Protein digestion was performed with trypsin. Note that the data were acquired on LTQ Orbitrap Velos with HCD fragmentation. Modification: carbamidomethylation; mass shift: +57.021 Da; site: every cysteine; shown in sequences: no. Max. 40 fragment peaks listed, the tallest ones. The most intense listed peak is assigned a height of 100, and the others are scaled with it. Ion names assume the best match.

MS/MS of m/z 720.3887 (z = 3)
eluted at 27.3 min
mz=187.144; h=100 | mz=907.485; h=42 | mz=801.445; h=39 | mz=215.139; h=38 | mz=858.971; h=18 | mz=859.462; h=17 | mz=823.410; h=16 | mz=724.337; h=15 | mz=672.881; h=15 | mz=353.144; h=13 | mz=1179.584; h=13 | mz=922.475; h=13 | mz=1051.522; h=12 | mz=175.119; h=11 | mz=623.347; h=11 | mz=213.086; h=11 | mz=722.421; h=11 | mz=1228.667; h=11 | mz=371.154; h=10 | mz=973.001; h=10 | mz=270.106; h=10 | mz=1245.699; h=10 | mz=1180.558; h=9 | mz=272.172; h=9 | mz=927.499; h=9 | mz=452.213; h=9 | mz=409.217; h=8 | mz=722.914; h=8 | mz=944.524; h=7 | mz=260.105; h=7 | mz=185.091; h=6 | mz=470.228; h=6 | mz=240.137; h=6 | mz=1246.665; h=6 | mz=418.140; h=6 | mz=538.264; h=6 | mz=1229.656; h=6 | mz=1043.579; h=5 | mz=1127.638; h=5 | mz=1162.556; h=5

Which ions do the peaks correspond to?
y1 = 175.119 | y2 = 272.172 | y8 = 944.524 | y9 = 1043.579 | y11 = 1245.699 | y11++ = 623.347 | y12++ = 672.881 | y13++ = 722.421 | y15++ = 801.445 | y16++ = 858.971 | y17++ = 907.485 | y18++ = 973.001 | b2 = 215.139 | y8-NH3 = 927.499 | y10-NH3 = 1127.638 | y11-NH3 = 1228.667 | a2 = 187.144 | PD-CO internal = 185.091 | PD internal = 213.086 | PDG internal = 270.106 | PDGT internal = 371.154

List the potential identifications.
TIMPDGTVVTTVTTVQSRPR (99%)
Likely also present: VCQEVVWEAYR, 2+, precursor 719.84. Ions: b2 = 260.105 | y3 = 409.217 | y4 = 538.264 | y5 = 724.337 | y6 = 823.410 | y7 = 922.475 | y8 = 1051.522